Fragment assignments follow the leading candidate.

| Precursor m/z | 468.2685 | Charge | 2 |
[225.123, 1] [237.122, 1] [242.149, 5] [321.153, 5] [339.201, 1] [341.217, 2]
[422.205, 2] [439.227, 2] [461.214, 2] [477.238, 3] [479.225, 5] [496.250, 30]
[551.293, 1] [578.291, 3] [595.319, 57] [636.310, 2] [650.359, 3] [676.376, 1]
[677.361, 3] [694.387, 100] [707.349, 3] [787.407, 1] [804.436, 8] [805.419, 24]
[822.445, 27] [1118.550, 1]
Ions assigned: y3 +TYR at 439.227, y4 +G at 496.250, y5 +V at 595.319, y6 +V at 694.387, y7 +Q at 822.445, b2 +IQ at 242.149, b3 +V at 341.217, y2-NH3 at 321.153, y3-NH3 at 422.205, y4-NH3 at 479.225, y5-NH3 at 578.291, y6-H2O at 676.376, y6-NH3 at 677.361, y7-H2O at 804.436, y7-NH3 at 805.419, b2-NH3 at 225.123
Matches:
- IQVVGTYR (very strong)
Modifications: none; Monoisotopic mass: 934.5236 Da; Mass error: -1.2 ppm; Explained intensity: 94%; Bond coverage: 5 of 7; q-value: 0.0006; Protein: DNA replication licensing factor MCM3 (Mcm3, P25206); Taxon: Mus musculus; Measured neutral mass: 934.522 Da

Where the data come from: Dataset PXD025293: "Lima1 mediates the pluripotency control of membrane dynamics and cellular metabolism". Taxon: Mus musculus. Sample details: treatment: proximity-dependent biotinylation of Lima1 interactors; extract: anti-biotin antibody enrichment of biotinylated peptides. The proteins were cleaved with trypsin. Acquisition was done on timsTOF Pro. Fragment peaks have been charge-reduced to 1+ wherever their charge could be determined.